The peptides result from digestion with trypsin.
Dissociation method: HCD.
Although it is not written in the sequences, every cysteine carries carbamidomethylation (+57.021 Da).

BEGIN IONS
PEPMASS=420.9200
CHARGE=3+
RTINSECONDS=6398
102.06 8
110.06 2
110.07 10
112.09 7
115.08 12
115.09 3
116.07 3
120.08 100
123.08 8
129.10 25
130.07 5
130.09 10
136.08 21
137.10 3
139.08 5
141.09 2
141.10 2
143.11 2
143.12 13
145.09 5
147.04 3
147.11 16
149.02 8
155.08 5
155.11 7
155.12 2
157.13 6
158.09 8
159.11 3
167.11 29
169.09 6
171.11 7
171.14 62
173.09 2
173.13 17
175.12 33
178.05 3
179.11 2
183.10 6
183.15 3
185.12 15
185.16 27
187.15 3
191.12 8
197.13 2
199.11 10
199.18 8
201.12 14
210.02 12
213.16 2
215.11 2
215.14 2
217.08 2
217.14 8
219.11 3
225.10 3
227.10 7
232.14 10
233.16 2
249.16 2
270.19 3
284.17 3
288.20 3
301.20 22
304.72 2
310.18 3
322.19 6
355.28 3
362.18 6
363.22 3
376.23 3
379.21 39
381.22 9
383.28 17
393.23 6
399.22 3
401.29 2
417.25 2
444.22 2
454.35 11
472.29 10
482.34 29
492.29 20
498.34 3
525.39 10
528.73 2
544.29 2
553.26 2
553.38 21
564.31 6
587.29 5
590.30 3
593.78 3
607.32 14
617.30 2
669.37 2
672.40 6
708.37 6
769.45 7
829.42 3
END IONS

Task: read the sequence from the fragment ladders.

The precursor's neutral mass is 1259.738 Da, given m/z 420.9200 and charge 3+.

y series, read from the C-terminus, beginning at water plus a proton (19.018):
y1 175.12: +156.10 = R
y2 232.14: +57.02 = G
y3 379.21: +147.07 = F
y4 492.29: +113.08 = L/I
y5 607.32: +115.03 = tentatively D
y6 708.37: +101.05 = T
What is left from the last y ion to MH+: 552.38 = a stretch that the mass alone does not identify

b ions read from the N-terminal end; the starting point is a proton (1.007):
b2 270.19: +269.18 = a gap, perhaps L/I + R
b3 383.28: +113.09 = L/I
b4 482.34: +99.06 = V
b5 553.38: +71.04 = A
b7 769.45: +216.07 = a gap, perhaps D + T, or E + S

Putting the steps together: (269.18 Da)LVAT(115.03 Da)LFGR. This is not a full sequence. L is written for L/I.

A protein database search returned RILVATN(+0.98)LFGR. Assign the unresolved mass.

269.18 Da is RI, whose residues add up to 269.185.
115.03 Da is N(+0.98), whose residues add up to 115.027.
The peptide's calculated mass is 1259.735 Da.

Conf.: near certain
What each peak is:
mz,ion
120.08,immonium F
379.21,y(3)
175.12,y(1)
482.34,b(4)
553.38,b(5)
492.29,y(4)
383.28,b(3)
607.32,y(5)
454.35,a(4)
525.39,a(5)
232.14,y(2)
158.09,y(1)-17
769.45,b(7)
112.09,immonium R-17
708.37,y(6)
362.18,y(3)-17
355.28,a(3)
270.19,b(2)
376.23,b(7)-18^2
215.11,y(2)-17
233.16,b(4)-17^2